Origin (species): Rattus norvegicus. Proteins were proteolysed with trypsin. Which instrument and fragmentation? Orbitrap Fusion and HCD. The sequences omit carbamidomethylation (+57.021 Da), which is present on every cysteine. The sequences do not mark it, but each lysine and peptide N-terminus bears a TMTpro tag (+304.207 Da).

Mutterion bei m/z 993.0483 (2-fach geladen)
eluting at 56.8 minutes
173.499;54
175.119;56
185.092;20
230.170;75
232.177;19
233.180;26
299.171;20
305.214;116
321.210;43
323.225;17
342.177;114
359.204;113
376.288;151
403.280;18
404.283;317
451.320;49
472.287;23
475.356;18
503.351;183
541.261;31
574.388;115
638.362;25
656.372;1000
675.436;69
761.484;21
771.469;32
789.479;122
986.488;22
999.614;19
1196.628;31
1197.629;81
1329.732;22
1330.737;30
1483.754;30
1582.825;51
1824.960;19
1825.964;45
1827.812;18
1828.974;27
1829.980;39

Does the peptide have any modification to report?
Nope.

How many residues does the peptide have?
Its length is 17 residues.

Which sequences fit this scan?
1. VVATNPIGTGDPSIPSR (confidence 99%)

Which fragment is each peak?
mz,ion
175.119,y1
185.092,int(PS)
305.214,whole tag
342.177,y3-NH3
359.204,y3
376.288,a1
404.283,b1
472.287,y4
475.356,a2
503.351,b2
541.261,int(PIGTGD)
574.388,b3
638.362,y6-H2O
656.372,y6
675.436,b4
761.484,a5
771.469,b5-H2O
789.479,b5
986.488,y10
999.614,b7
1196.628,y12
1329.732,b11
1330.737,b11 M+1

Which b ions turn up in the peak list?
b1, b2, b3, b4, b5, b7 and b11.

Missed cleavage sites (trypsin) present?
Count: 0.

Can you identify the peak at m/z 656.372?
The peak at m/z 656.372 belongs to y6, i.e. the last 6 residues (PSIPSR), charge 1+.

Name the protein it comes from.
Contactin-5 (Cntn5, P97527), residues 748 to 764.